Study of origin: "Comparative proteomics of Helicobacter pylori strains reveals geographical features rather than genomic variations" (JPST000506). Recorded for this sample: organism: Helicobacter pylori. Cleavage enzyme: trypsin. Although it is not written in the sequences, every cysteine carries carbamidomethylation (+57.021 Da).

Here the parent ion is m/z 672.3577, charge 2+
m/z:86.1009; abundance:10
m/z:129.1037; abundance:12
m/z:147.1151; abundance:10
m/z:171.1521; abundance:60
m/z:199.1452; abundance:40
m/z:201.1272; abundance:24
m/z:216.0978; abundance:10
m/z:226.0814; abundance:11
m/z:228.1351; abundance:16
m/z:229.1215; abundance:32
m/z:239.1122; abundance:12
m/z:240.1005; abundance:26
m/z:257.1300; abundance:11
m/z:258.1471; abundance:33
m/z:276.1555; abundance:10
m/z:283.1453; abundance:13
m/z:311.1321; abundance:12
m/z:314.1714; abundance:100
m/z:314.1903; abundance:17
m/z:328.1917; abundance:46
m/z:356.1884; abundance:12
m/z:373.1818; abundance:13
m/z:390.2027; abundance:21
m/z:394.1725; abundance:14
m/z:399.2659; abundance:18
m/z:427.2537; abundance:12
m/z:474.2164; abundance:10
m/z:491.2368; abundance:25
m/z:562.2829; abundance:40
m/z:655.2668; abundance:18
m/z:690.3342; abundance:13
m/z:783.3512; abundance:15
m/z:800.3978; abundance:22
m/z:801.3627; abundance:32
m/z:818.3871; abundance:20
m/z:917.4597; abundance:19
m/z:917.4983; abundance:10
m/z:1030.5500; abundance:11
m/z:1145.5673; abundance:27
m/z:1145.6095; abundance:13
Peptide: VVDLVQQATNEK (confidence 99%)
Modifications: none; Formula: C57H98N16O21; Calculated monoisotopic mass: 1342.7092 Da; Matched intensity: 61%; Bonds covered: 10 of 11; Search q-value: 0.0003; Observed mass: 1342.701 Da
Ions assigned:
- 147.1151: y1
- 171.1521: a2
- 199.1452: b2
- 216.0978: int TN
- 228.1351: int VQ
- 258.1471: y2-H2O
- 276.1555: y2
- 314.1714: b3
- 390.2027: y3
- 427.2537: b4
- 474.2164: y4-NH3
- 491.2368: y4
- 562.2829: y5
- 690.3342: y6
- 800.3978: y7-H2O
- 801.3627: y7-NH3
- 818.3871: y7
- 917.4597: y8
- 1030.5500: y9
- 1145.5673: y10